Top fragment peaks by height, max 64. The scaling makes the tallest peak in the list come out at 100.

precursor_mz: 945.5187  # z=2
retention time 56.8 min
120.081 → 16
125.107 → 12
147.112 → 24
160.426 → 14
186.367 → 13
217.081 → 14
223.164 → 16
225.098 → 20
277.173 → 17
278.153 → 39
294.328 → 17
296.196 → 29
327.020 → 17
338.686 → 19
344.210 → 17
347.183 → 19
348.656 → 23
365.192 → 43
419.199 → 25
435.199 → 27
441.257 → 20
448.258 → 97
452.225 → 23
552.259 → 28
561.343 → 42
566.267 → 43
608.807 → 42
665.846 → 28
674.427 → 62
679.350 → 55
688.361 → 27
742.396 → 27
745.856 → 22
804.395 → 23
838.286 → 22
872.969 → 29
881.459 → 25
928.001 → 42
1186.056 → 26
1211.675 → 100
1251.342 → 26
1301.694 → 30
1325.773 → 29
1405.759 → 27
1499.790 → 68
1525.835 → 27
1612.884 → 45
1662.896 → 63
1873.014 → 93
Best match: LNHSNIGTEHLLLGLMK 99%
Modifications: none
Chemical formula: C83H140N24O24S
Theoretical neutral mass: 1889.0193 Da
Bonds covered: 12 of 16
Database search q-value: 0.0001
Protein's organism: Staphylococcus aureus
Observed mass: 1889.023 Da
Labelled peaks:
120.081 → 16 "none"
125.107 → 12 "none"
147.112 → 24 "y1"
160.426 → 14 "none"
186.367 → 13 "none"
217.081 → 14 "none"
223.164 → 16 "none"
225.098 → 20 "HS internal"
277.173 → 17 "none"
278.153 → 39 "y2"
294.328 → 17 "none"
296.196 → 29 "none"
327.020 → 17 "none"
338.686 → 19 "none"
344.210 → 17 "none"
347.183 → 19 "b3-H2O"
348.656 → 23 "none"
365.192 → 43 "b3"
419.199 → 25 "none"
435.199 → 27 "b4-NH3"
441.257 → 20 "none"
448.258 → 97 "y4"
452.225 → 23 "b4"
552.259 → 28 "b10(2+)"
561.343 → 42 "y5"
566.267 → 43 "b5"
608.807 → 42 "b11(2+)"
665.846 → 28 "none"
674.427 → 62 "y6"
679.350 → 55 "b6"
688.361 → 27 "none"
742.396 → 27 "none"
745.856 → 22 "none"
804.395 → 23 "none"
838.286 → 22 "none"
872.969 → 29 "none"
881.459 → 25 "none"
928.001 → 42 "none"
1186.056 → 26 "none"
1211.675 → 100 "y11"
1251.342 → 26 "none"
1301.694 → 30 "none"
1325.773 → 29 "none"
1405.759 → 27 "none"
1499.790 → 68 "b14"
1525.835 → 27 "y14"
1612.884 → 45 "b15"
1662.896 → 63 "y15"
1873.014 → 93 "none"

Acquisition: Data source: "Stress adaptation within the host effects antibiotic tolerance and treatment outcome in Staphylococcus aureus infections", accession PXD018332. Source species: Staphylococcus aureus. Recorded for this sample: extract: insoluble protein fraction, trypsin digest. The peptides result from digestion with trypsin. Instrument of acquisition: Q Exactive.